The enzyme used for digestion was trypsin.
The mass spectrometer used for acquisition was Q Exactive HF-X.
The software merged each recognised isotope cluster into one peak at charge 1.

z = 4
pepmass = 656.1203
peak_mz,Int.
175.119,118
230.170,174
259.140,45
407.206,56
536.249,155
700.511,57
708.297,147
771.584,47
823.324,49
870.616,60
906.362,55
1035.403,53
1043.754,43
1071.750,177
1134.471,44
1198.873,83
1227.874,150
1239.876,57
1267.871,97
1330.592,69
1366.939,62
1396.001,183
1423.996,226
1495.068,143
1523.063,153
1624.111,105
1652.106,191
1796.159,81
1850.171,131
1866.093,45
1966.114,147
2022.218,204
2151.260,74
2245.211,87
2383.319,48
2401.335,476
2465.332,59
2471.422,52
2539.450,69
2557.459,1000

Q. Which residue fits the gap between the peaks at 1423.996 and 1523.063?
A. Observed 99.067, residue mass 99.068, matched to valine (V).

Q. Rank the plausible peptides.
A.
1. (+229.16)-IK(+229.16)VAK(+229.16)PVVEM(+15.99)DGDEMTR [99%]

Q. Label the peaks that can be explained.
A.
m/z 175.12: y1
m/z 407.21: y3
m/z 536.25: y4
m/z 708.30: y6
m/z 823.32: y7
m/z 700.51: b2
m/z 870.62: b4
m/z 1227.87: b5
m/z 1424.00: b7
m/z 1523.06: b8
m/z 1652.11: b9
m/z 259.14: y2-NH3
m/z 906.36: y8-CH4SO
m/z 1035.40: y9-CH4SO
m/z 1134.47: y10-CH4SO
m/z 1330.59: y12-CH4SO
m/z 1850.17: b11-CH4SO
m/z 2022.22: b13-CH4SO
m/z 2151.26: b14-CH4SO
m/z 771.58: a3
m/z 1396.00: a7
m/z 1495.07: a8
m/z 1624.11: a9
m/z 230.17: cleaved tag

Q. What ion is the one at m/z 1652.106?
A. The peak at m/z 1652.106 comes from b9, that is, the first 9 residues (IKVAKPVVE), charge 1+.